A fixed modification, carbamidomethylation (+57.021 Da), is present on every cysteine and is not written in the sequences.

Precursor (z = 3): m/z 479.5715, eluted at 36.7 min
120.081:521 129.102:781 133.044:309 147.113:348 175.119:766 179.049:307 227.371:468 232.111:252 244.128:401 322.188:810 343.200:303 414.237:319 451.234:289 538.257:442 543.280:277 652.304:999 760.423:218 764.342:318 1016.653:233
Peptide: DKVAELENSEFR
Confidence: 99%
Alternatives: none
Elemental formula: C61H97N17O23
Calculated monoisotopic mass: 1435.6943 Da
Mass error: -1.1 ppm
Cleavages seen: 9 of 11
Protein match: Lymphocyte function-associated antigen 3 (CD58, P19256)
Position in protein: 61-72
Protein's organism: Homo sapiens
Measured neutral mass: 1435.693 Da
Stretches of unproven order: D1-K2, L6-E7
Ion assignments:
y_1 +R	175.12
y_2 +F	322.19
y_3 +E	451.23
y_4 +S	538.26
y_5 +N	652.30
b_2 +DK	244.13
b_3 +V	343.20
b_4 +A	414.24
b_5 +E	543.28
Imm-F	120.08

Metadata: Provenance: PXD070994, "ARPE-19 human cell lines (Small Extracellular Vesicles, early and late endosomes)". The sample was sourced from Homo sapiens. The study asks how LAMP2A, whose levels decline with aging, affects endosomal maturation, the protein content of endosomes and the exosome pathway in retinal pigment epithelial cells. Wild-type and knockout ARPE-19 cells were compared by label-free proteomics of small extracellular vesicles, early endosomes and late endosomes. Sample details: strain: ARPE-19; material: late endosomes; genotype: wild type. Proteins were cut into peptides with trypsin. Tandem mass spectra were obtained on Q Exactive HF.